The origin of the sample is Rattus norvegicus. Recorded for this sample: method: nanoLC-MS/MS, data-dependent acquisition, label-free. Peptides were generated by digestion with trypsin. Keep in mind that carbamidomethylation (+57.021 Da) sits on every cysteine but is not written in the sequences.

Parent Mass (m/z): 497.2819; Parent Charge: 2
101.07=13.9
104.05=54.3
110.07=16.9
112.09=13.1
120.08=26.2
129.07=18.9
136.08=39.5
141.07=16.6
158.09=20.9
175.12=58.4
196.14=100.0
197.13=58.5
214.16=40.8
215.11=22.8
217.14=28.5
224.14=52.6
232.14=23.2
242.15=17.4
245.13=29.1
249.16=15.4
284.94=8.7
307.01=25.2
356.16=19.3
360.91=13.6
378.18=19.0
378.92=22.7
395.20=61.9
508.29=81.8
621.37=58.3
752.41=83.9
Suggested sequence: QLMLLYGR 0.99
PTMs: none
Monoisotopic mass: 992.5477 Da
Intensity explained: 70%
Backbone bonds with an ion: 6 of 7
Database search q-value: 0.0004
Protein match: RCG31930 (Mup4, A0A8I6A4R9)
Organism: Rattus norvegicus
Observed mass: 992.549 Da
Peptide ends: one end was not made by the enzyme
Annotation: 101.07 -> a1 | 104.05 -> M immonium | 112.09 -> R-NH3 immonium | 136.08 -> Y immonium | 158.09 -> y1-NH3 | 175.12 -> y1 | 214.16 -> a2 | 215.11 -> y2-NH3 | 217.14 -> internal LM-CO | 224.14 -> b2-H2O | 232.14 -> y2 | 242.15 -> b2 | 245.13 -> internal LM | 356.16 -> b3-NH3 | 378.18 -> y3-NH3 | 395.20 -> y3 | 508.29 -> y4 | 621.37 -> y5 | 752.41 -> y6